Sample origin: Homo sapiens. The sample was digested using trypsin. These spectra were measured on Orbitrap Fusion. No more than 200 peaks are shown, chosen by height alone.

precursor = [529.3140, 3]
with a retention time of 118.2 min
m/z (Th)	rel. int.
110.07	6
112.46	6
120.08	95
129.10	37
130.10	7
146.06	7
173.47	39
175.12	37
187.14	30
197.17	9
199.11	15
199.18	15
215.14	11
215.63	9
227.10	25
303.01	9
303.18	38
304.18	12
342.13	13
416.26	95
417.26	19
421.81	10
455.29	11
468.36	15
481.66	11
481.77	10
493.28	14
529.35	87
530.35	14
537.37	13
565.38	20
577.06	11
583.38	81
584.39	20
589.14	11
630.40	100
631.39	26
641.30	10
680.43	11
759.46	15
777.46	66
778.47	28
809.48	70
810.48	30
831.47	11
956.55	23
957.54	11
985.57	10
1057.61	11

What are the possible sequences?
{"KLLLDPEFTLLQR": "high"}

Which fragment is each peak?
120.08 is imm F; 175.12 is y1; 187.14 is int TL-28; 199.11 is int PE-28; 215.14 is int TL; 227.10 is int PE; 303.18 is y2; 304.18 is y2 M+1; 342.13 is int DPE; 416.26 is y3; 417.26 is y3 M+1; 455.29 is int LLLD; 468.36 is b4; 493.28 is y8-18^2; 565.38 is b5-18; 583.38 is b5; 584.39 is b5 M+1; 630.40 is y5; 631.39 is y5 M+1; 759.46 is y6-18; 777.46 is y6; 778.47 is y6 M+1; 809.48 is b7; 810.48 is b7 M+1; 956.55 is b8; 957.54 is b8 M+1

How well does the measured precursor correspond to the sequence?
Referenced to the computed m/z of 529.3153, the error is -2.4 ppm.

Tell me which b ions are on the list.
b4, b5, b7 and b8.